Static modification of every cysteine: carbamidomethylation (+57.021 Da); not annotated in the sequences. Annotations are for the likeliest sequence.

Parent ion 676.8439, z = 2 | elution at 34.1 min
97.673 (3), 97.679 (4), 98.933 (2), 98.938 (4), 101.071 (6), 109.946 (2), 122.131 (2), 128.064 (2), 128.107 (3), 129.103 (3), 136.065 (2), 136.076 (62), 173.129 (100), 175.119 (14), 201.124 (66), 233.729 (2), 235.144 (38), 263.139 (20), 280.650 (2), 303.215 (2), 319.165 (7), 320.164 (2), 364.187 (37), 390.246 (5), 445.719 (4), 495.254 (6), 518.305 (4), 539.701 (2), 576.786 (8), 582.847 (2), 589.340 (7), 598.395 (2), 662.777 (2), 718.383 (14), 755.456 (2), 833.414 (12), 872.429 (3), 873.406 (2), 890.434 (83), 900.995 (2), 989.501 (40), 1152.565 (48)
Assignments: 175.119 is y1 +R; 303.215 is y2 +K; 390.246 is y3 +S; 518.305 is y4 +Q; 589.340 is y5 +A; 718.383 is y6 +E; 833.414 is y7 +D; 890.434 is y8 +G; 445.719 is y8^2; 989.501 is y9 +V; 495.254 is y9^2; 1152.565 is y10 +Y; 576.786 is y10^2; 201.124 is b2 +TV; 364.187 is b3 +Y; 872.429 is y8-18; 873.406 is y8-17; 173.129 is a2; 235.144 is internal VY-28; 263.139 is internal VY; 101.071 is immonium Q; 136.076 is immonium Y
Proposed peptide: TVYVGDEAQSKR
Estimated confidence: firm
Could also be: none close
PTMs: none | Formula: C57H93N17O21 | Monoisotopic mass: 1351.6732 Da | Precursor error: +0.0 ppm | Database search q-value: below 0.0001 | Observed mass: 1351.673 Da

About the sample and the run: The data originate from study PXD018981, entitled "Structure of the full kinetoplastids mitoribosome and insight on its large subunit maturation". Organisms in this study: Leishmania tarentolae and Trypanosoma cruzi cruzi. enzyme=trypsin. Instrument: Q Exactive (fragmentation by HCD).